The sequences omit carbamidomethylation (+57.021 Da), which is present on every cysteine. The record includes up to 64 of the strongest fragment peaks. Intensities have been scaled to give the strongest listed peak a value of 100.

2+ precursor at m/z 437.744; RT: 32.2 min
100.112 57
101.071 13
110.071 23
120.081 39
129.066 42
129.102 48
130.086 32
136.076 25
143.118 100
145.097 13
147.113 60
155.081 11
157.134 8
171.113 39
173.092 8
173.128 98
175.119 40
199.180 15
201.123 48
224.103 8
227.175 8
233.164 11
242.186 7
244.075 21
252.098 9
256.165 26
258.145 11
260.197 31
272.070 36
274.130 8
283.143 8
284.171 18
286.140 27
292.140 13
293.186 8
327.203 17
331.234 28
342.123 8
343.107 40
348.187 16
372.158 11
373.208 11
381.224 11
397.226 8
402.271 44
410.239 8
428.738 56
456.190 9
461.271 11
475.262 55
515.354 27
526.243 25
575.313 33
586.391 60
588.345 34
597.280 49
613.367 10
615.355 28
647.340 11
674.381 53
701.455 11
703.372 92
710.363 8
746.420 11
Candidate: QCALAALK
Certainty: 0.99
Other contenders: nothing close
Formula: C37H67N11O11S
Explained intensity: 36%
Cleavages seen: 7 of 7
Species: Homo sapiens
Precursor neutral mass: 873.473 Da
Residues the ladder does not order: none
Fragment matches: {"101.071": "a1", "129.102": "y1-H2O", "130.086": "y1-NH3", "147.113": "y1", "242.186": "y2-H2O", "256.165": "internal-ALA", "260.197": "y2", "272.070": "b2-NH3", "327.203": "internal-ALAA", "331.234": "y3", "342.123": "b3-H2O", "343.107": "b3-NH3", "402.271": "y4", "428.738": "precursor-H2O 2+", "456.190": "b4-NH3", "515.354": "y5", "526.243": "b5-H2O", "586.391": "y6", "597.280": "b6-H2O", "710.363": "b7-H2O", "746.420": "y7"}

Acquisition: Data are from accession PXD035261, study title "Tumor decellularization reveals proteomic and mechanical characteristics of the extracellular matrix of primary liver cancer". Sample species: Homo sapiens. Proteolysis was carried out with trypsin. Precursors were fragmented using HCD; instrument: Orbitrap Fusion Lumos.